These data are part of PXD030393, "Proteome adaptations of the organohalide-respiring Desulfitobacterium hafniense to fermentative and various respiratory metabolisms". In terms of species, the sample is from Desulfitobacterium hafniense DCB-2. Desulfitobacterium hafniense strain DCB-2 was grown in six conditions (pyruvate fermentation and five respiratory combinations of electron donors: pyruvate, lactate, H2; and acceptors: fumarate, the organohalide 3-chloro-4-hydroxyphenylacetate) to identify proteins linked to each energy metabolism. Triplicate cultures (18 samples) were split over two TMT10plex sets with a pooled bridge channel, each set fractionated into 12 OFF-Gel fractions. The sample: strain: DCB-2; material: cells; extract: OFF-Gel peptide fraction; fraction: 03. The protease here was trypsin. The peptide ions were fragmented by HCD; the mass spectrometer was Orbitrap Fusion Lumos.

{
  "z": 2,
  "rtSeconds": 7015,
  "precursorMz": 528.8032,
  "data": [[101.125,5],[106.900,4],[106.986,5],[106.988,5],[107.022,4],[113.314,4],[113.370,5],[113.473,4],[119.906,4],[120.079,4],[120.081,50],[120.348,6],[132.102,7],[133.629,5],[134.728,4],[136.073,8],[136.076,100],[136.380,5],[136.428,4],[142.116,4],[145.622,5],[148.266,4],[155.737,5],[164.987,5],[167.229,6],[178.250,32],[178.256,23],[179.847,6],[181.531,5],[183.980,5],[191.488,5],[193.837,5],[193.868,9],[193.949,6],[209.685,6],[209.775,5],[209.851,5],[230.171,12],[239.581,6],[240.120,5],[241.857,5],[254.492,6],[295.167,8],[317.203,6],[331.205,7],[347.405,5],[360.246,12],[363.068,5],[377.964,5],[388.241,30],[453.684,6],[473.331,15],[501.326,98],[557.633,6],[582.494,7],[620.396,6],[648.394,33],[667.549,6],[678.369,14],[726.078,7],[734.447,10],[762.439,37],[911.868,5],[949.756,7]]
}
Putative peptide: (tmt)-SALFNYL
ID confidence: secure, 98%
Molecular formula: C48[13C]4H78N9[15N]O13; Monoisotopic mass: 1055.5854 Da; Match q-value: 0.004; Protein match: Glutamate--tRNA ligase (gltX, Q250Q8); Position in protein: 21-27; Taxon: Desulfitobacterium hafniense; Cleavage: one end was not made by the enzyme; Order not fixed by the main ion series: none
Explained peaks:
120.08  F immonium
132.10  y(1)
136.08  Y immonium
230.17  cleaved tag
295.17  y(2)
317.20  b(1)
360.25  a(2)
388.24  b(2)
473.33  a(3)
501.33  b(3)
620.40  a(4)
648.39  b(4)
734.45  a(5)
762.44  b(5)